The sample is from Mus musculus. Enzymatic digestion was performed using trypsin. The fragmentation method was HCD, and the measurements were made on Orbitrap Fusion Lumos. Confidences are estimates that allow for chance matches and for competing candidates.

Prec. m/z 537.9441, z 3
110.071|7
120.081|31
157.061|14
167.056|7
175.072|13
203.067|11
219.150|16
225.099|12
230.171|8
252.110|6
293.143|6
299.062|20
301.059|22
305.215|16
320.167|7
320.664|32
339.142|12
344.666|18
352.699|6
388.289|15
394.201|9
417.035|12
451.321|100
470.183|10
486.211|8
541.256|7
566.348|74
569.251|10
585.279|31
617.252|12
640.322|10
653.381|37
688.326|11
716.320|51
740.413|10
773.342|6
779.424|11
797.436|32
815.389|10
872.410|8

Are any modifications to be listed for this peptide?
Modified: yes (a TMTpro tag on K12).

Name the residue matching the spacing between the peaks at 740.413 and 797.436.
Observed difference: 57.023. Matching residue: glycine (G). Residue mass: 57.021.

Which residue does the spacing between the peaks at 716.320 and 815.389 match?
That is a gap of 99.069, so it matches valine (V) (residue mass 99.068).

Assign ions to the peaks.
110.071  imm(H)
120.081  imm(F)
157.061  internal-SS-H2O
175.072  internal-SS
203.067  internal-SD
219.150  a2+
225.099  internal-SH
252.110  internal-HN
293.143  b5++
305.215  intact tag
339.142  internal-SHN
451.321  y1+
470.183  internal-SHNM
486.211  internal-FSHN
566.348  y2+
585.279  b5+
653.381  y3+
688.326  a6+
716.320  b6+
740.413  y4+
779.424  y5-H2O+
797.436  y5+
815.389  b7+
872.410  b8+

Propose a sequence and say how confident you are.
VFSHNMVGSSDK(+304.21) (0.99)

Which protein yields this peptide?
Myosin-binding protein C, cardiac-type (Mybpc3, O70468), residues 1135 to 1146.